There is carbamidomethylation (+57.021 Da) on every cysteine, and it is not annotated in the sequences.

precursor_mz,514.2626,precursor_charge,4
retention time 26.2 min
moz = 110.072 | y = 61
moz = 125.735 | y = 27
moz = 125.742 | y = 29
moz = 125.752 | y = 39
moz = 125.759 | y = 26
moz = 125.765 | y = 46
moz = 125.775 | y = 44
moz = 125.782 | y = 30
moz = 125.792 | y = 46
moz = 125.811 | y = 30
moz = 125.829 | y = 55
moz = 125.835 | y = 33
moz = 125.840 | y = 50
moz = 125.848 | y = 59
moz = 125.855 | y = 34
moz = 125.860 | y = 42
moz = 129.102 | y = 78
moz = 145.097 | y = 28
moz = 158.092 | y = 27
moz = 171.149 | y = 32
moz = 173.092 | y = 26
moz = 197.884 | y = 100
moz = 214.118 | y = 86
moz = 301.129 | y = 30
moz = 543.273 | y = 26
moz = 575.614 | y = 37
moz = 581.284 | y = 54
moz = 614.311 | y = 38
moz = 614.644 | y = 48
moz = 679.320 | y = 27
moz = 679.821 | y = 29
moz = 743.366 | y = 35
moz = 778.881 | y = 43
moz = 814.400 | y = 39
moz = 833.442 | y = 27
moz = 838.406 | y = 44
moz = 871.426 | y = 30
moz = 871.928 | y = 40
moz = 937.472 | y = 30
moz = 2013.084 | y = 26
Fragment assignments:
833.442	y7+
679.320	y11++
743.366	y12++
778.881	y13++
814.400	y14++
543.273	y14+++
871.426	y15++
581.284	y15+++
614.311	y16+++
214.118	b3+
129.102	y1-H2O+
937.472	b10-H2O+
110.072	immonium H
614.644	y16+++ M+1
679.821	y11++ M+1
871.928	y15++ M+1
Shortlist:
1. GGVVNAAKEEHETDEKRGK, strong, 90%
PTMs: none
Chemical formula: C84H140N28O32
Theoretical neutral mass: 2053.0188 Da
Precursor mass error: +1.2 ppm
Protein match: U2 snRNP-associated SURP motif-containing protein (U2SURP, O15042)
Residues: 138-156
Species: Homo sapiens
Order not fixed by the main ion series: G1-V3, E9-E12, T13-K19

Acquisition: The sample analysed here came from Homo sapiens. Burkitt lymphoma cell lysates digested; whole proteome and phosphotyrosine-enriched peptides analysed by LC-MS/MS on a Q Exactive. Conditions of this sample: material: Burkitt lymphoma cells; extract: whole proteome; method: Q Exactive LC-MS/MS. Proteolysis: trypsin. The fragmentation method was HCD.